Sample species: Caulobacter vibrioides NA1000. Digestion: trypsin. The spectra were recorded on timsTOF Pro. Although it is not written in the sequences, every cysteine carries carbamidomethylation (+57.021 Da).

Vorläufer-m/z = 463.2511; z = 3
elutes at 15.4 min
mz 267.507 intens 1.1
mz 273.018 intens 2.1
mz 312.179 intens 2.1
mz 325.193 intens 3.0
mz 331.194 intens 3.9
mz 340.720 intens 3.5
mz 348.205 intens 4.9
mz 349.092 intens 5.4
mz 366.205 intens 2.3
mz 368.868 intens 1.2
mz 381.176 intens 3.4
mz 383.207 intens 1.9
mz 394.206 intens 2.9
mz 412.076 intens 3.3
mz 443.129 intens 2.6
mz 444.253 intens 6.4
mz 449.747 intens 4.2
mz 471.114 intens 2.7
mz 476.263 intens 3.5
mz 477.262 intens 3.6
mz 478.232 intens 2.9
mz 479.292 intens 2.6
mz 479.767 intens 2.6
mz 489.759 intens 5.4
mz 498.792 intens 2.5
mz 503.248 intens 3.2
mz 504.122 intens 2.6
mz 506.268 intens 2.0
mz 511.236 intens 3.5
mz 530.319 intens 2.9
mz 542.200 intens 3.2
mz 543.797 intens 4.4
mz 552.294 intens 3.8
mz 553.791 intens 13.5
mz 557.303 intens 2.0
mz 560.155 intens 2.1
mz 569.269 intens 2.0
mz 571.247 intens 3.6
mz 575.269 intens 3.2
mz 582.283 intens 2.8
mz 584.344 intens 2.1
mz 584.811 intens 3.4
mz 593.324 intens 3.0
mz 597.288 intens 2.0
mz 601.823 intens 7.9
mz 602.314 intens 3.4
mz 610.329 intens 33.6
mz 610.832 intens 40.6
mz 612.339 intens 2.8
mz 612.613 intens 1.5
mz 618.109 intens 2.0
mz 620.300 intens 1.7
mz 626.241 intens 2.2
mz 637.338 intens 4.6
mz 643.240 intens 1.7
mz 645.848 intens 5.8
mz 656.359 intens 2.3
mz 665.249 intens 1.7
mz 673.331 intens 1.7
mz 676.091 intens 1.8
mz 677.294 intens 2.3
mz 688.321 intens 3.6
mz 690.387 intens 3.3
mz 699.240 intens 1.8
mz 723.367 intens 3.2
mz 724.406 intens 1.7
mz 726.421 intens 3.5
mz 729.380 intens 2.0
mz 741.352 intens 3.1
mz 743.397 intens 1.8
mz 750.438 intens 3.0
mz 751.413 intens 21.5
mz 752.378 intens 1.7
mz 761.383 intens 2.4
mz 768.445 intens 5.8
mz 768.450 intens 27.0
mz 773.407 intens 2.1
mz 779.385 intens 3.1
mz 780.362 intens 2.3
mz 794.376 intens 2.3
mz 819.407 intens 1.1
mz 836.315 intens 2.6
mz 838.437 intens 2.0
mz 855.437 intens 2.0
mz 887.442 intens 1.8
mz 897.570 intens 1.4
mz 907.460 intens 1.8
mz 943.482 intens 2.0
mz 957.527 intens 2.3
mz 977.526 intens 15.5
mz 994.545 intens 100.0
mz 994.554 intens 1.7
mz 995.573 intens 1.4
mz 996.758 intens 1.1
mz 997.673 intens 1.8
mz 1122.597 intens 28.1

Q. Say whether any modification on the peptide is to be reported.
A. Negative.

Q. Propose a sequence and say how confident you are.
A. PAPQPEPARPTAR
Confidence in the match: very strong, 99%

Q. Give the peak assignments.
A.
394.206  b4
444.253  y4
601.823  y11-NH3++
610.329  y11++
610.832  y11++ 13C
620.300  b6
637.338  y12-NH3++
645.848  y12++
750.438  y7-H2O
751.413  y7-NH3
768.445  y7
977.526  y9-NH3
994.545  y9
1122.597  y10